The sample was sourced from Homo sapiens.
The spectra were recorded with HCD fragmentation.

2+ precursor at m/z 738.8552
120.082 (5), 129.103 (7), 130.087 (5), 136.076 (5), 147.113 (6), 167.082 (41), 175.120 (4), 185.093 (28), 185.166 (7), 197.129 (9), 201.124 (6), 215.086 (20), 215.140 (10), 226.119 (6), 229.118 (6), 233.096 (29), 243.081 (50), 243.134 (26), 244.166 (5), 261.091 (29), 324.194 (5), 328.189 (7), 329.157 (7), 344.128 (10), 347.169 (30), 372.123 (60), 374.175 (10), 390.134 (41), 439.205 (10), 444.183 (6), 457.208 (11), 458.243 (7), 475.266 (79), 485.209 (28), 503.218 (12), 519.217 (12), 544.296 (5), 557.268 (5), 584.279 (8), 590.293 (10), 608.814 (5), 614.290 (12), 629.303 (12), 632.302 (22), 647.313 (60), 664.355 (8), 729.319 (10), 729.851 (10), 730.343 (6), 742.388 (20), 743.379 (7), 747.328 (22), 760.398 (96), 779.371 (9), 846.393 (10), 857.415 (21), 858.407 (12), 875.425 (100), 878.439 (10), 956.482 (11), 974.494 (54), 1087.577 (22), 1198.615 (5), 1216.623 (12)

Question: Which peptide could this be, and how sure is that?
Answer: EMELVDLGDGRDK
Assignment confidence: 0.99

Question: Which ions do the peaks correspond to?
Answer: 129.103 is y1-18; 130.087 is y1-17; 147.113 is y1; 201.124 is internal DL-28; 215.140 is internal EL-28; 229.118 is internal DL; 233.096 is a2; 243.081 is b2-18; 243.134 is internal EL; 261.091 is b2; 328.189 is internal LVD; 329.157 is internal DGR; 372.123 is b3-18; 374.175 is internal MEL; 390.134 is b3; 444.183 is internal DGRD; 475.266 is y4; 485.209 is b4-18; 503.218 is b4; 544.296 is y10^2+; 584.279 is b5-18; 590.293 is y5; 608.814 is y11^2+; 629.303 is y6-18; 647.313 is y6; 729.851 is parent-18^2+; 730.343 is parent-17^2+; 742.388 is y7-18; 760.398 is y7; 857.415 is y8-18; 875.425 is y8; 956.482 is y9-18; 974.494 is y9; 1087.577 is y10; 1198.615 is y11-18; 1216.623 is y11

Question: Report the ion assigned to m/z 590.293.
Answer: You are looking at y5 at m/z 590.293, which corresponds to the last 5 residues (DGRDK), charge 1+.

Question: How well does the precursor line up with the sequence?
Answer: By calculation the m/z is 738.8536, which means an error of +2.2 ppm.

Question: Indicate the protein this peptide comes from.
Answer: Spermatogenesis-associated protein 13 (SPATA13, Q96N96), residues 506 to 518.